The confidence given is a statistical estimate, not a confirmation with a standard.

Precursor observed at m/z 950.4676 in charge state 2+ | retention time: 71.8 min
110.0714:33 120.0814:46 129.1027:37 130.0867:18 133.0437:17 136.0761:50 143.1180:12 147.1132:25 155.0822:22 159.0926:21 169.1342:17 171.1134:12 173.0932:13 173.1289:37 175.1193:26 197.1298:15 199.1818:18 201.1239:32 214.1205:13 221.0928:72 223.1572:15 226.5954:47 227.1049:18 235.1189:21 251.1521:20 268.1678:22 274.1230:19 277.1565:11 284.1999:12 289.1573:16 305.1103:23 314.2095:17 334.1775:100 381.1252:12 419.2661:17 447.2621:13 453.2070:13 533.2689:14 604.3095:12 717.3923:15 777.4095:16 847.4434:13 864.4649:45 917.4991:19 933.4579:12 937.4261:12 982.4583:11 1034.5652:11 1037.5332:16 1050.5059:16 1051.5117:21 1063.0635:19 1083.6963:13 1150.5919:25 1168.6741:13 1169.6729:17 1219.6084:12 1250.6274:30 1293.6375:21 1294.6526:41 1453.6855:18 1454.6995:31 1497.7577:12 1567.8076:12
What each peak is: 110.0714 (imm. H), 133.0437 (imm. C(cam)), 136.0761 (imm. Y), 221.0928 (b2+), 268.1678 (internal GLP), 284.1999 (internal GLL), 305.1103 (y3+), 334.1775 (b3+), 419.2661 (a4+), 447.2621 (b4+), 864.4649 (y8+), 1034.5652 (y10+), 1219.6084 (y12-NH3+), 1293.6375 (y13+), 1453.6855 (y14+), 1454.6995 (y14+ M+1)
Match: YGLLC(cam)GSDGLPHLIVNGD (85%)
PTMs: carbamidomethylation on C5; Elemental formula: C83H130N22O27S; Error: +0.5 ppm; Share of listed intensity explained: 35%; Backbone bonds with an ion: 7 of 17; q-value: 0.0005; Measured neutral mass: 1898.921 Da; Termini: one end was not made by the enzyme; Stretches of unproven order: Y1-G2, G6-D8, G9-L10, P11-V15, N16-D18

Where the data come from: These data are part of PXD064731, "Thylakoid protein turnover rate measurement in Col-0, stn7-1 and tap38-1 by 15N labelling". Organism(s): Arabidopsis thaliana. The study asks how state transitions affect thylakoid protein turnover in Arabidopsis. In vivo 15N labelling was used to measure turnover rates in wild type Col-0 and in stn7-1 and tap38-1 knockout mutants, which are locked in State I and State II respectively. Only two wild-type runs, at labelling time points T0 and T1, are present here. Experimental condition: strain: Col-0; genotype: wild type; treatment: 15N metabolic labelling. The digestion used trypsin. These are HCD spectra acquired on Orbitrap Exploris 240.